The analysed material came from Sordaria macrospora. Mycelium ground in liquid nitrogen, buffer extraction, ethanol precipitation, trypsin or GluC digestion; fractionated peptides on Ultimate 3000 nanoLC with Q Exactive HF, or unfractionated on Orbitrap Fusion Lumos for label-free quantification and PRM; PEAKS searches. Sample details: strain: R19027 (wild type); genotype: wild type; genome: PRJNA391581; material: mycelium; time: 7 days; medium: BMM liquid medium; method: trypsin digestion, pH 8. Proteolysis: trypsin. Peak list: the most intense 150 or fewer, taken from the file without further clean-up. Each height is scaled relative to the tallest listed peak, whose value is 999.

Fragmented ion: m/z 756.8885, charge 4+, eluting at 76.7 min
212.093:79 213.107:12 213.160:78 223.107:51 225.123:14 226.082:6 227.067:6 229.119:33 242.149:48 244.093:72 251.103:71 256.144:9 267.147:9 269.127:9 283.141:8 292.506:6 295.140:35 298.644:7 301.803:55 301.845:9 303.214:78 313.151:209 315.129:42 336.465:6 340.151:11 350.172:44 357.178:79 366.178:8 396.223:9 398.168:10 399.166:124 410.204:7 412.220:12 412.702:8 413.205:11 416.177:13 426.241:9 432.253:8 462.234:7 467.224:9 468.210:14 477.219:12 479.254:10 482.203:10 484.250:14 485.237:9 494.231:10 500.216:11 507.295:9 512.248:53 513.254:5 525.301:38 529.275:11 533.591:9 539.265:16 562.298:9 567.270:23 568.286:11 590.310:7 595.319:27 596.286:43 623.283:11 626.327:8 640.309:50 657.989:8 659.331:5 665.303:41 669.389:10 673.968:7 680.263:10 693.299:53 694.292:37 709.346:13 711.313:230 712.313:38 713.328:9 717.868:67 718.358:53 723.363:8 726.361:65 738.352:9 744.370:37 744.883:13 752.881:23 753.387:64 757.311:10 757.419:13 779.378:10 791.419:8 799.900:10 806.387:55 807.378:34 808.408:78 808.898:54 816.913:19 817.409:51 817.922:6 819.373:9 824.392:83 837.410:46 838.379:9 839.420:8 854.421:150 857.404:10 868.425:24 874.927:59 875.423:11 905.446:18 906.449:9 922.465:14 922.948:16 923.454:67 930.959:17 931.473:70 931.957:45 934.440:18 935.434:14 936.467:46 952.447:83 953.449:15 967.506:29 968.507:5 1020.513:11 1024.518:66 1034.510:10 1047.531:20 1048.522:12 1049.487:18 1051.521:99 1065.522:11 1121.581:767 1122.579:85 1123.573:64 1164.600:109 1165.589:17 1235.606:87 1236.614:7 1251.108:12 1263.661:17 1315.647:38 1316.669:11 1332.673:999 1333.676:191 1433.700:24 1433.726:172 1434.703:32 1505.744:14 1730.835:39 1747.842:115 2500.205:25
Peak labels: 213.160 is b2; 229.119 is int(DI); 242.149 is int(IQ); 244.093 is int(DQ); 269.127 is int(NPG); 295.140 is int(PNT-H2O); 303.214 is y2; 313.151 is int(PNT); 315.129 is int(DQA); 357.178 is int(DIQ); 366.178 is int(PNPG); 396.223 is int(PGIQ); 399.166 is int(PWD); 410.204 is int(PNTP); 416.177 is int(DQAT); 432.253 is y3; 484.250 is y7²⁺; 485.237 is int(QLDQ); 500.216 is int(TPWD); 507.295 is b5-H2O; 512.248 is int(PWDI); 513.254 is int(PWDI)+i; 525.301 is b5; 595.319 is y4; 596.286 is int(PNTPW); 640.309 is int(PWDIQ); 709.346 is y5-NH3; 711.313 is int(PNTPWD); 712.313 is int(PNTPWD)+i; 726.361 is y5; 744.370 is y13-NH3²⁺; 752.881 is y13²⁺; 753.387 is int(PWDIQL); 791.419 is b7-NH3; 808.408 is y14-NH3²⁺; 816.913 is y14²⁺; 854.421 is y6; 905.446 is b8-H2O; 906.449 is b8-H2O+i; 922.465 is y16-NH3²⁺; 923.454 is b8; 930.959 is y16²⁺; 967.506 is y7; 968.507 is y7+i; 1024.518 is y8; 1051.521 is y18²⁺; 1121.581 is y9; 1122.579 is y9+i; 1123.573 is y9+2i; 1164.600 is b10; 1235.606 is y10; 1236.614 is y10+i; 1315.647 is y11-NH3; 1332.673 is y11; 1333.676 is y11+i; 1433.726 is y12; 1730.835 is y15-NH3; 1747.842 is y15; 2500.205 is y21
Peptide: VLPNTPWDIQLDQATPNPGIQMYEKR (almost certain, 99%)
Theoretical neutral mass: 3023.5175 Da
Bonds covered: 18 of 25
Protein: glucokinase (SMACR_01265, A0A8S8ZXR2)
Location: 479-504
Measured neutral mass: 3023.525 Da
Residues the ladder does not order: V1-L2, P3-T5, P6-D8, I9-Q10, K25-R26